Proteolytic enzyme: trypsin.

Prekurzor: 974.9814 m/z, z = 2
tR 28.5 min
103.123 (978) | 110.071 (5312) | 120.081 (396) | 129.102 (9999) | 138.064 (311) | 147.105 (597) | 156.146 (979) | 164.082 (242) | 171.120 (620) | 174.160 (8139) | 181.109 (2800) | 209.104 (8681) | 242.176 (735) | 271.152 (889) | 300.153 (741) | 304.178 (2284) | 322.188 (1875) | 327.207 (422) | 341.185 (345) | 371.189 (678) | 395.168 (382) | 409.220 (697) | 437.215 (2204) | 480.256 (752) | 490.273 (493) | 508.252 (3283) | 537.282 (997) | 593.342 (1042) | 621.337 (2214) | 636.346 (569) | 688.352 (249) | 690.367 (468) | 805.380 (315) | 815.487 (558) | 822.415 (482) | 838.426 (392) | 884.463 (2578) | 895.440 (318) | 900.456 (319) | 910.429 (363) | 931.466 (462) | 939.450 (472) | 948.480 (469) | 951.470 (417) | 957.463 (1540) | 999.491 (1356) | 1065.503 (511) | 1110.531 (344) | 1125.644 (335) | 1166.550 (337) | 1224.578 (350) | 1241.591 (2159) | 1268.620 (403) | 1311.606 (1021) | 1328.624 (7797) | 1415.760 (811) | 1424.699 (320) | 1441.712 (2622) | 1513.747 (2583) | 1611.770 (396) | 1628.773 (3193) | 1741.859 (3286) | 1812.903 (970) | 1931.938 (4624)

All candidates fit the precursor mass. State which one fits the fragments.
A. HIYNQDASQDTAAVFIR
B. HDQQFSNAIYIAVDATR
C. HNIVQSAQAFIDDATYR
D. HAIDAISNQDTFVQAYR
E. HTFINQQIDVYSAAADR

It is D, HAIDAISNQDTFVQAYR. The counts of b and y ions that match are 0 for A, 0 for B, 1 for C, 17 for D and 0 for E.

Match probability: 99%
Fragment matches: 209.104 = b2; 1328.624 = y11; 110.071 = immonium H; 508.252 = b5; 181.109 = a2; 1441.712 = y12; 884.463 = y7; 304.178 = b3-H2O; 621.337 = b6; 437.215 = b4; 1241.591 = y10; 322.188 = b3; 999.491 = y8; 593.342 = a6; 1311.606 = y11-NH3; 537.282 = y4; 480.256 = a5; 300.153 = internal AID; 409.220 = y3; 636.346 = y5; 1065.503 = b10; 822.415 = b8; 120.081 = immonium F; 1611.770 = b15; 1110.531 = y9-NH3; 1166.550 = b11; 805.380 = b8-NH3